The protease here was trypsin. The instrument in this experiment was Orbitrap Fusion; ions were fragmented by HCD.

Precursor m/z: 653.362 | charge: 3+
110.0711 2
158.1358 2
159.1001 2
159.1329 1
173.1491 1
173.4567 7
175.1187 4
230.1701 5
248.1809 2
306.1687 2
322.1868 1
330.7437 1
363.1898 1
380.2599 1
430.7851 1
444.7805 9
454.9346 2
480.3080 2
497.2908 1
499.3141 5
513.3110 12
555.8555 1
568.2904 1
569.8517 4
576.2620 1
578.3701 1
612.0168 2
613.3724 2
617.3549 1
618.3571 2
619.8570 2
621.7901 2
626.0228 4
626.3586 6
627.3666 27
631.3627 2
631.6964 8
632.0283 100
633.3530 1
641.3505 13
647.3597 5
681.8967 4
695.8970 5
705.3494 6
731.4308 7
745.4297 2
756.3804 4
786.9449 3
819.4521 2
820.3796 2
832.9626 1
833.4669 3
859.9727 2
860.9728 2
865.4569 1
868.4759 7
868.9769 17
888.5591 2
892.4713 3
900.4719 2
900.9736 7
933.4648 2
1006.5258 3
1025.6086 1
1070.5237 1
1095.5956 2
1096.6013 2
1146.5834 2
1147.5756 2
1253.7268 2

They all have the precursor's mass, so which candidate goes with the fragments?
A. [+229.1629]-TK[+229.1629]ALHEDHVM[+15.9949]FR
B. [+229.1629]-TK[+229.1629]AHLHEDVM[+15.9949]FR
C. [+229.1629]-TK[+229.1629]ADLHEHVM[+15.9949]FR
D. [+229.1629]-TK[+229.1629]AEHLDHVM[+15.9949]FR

D; [+229.1629]-TK[+229.1629]AEHLDHVM[+15.9949]FR. Ion matches (b and y): 12 for A, 7 for B, 10 for C and 17 for D.

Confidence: very high
Interpreted peaks: Imm-H 110.0711; y1 175.1187; intact tag 230.1701; y2 322.1868; b3^2 380.2599; b4^2 444.7805; b5^2 513.3110; y4 568.2904; b6^2 569.8517; b7-H2O^2 618.3571; b7^2 627.3666; prec-CH4SO^3 632.0283; y5-CH4SO 641.3505; prec-H2O^3 647.3597; b8^2 695.8970; y5 705.3494; b9^2 745.4297; y6-CH4SO 756.3804; y6 820.3796; b4 888.5591; y7 933.4648; y8-CH4SO 1006.5258; b5 1025.6086; y8 1070.5237; b7 1253.7268